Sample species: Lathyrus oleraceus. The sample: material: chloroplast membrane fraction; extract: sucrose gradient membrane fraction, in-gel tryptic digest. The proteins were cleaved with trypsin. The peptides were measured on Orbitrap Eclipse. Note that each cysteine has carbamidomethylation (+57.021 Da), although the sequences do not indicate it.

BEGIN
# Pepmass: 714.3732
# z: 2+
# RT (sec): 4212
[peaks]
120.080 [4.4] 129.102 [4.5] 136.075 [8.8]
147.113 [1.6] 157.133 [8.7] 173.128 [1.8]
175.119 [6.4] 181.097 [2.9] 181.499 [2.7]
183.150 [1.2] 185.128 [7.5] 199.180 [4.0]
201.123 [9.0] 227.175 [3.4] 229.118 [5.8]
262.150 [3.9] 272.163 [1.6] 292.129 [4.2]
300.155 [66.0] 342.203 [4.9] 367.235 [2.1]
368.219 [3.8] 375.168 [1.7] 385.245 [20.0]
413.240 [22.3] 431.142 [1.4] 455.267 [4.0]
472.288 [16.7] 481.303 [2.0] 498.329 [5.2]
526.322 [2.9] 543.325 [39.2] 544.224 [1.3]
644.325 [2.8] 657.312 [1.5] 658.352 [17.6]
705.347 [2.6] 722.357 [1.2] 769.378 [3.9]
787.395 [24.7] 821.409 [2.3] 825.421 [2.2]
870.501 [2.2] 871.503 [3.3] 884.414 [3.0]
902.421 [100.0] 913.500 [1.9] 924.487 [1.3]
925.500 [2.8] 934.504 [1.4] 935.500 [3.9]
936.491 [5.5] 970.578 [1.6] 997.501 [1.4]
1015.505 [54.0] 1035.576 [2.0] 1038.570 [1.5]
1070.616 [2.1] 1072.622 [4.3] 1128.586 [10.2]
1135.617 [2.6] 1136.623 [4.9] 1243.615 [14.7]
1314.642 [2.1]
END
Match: LADLIDEDAPISR, firm, 99%
Chemical formula: C61H102N16O23
Precursor mass error: +1.0 ppm
Bonds covered: 11 of 12
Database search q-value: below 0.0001
Protein's organism: Pisum sativum
Observed mass: 1426.732 Da
Interpreted peaks:
175.12 y(1) +R
262.15 y(2) +S
472.29 y(4) +PI
543.33 y(5) +A
658.35 y(6) +D
787.40 y(7) +E
902.42 y(8) +D
1015.51 y(9) +I
1128.59 y(10) +L
1243.62 y(11) +D
1314.64 y(12) +A
185.13 b(2) +LA
300.16 b(3) +D
413.24 b(4) +L
526.32 b(5) +I
769.38 y(7)-H2O
884.41 y(8)-H2O
997.50 y(9)-H2O
157.13 a(2)
272.16 a(3)
385.25 a(4)
498.33 a(5)
173.13 internal-IS-CO
199.18 internal-LI-CO
201.12 internal-IS
227.18 internal-LI
229.12 internal-DL
342.20 internal-DLI
431.14 internal-DEDA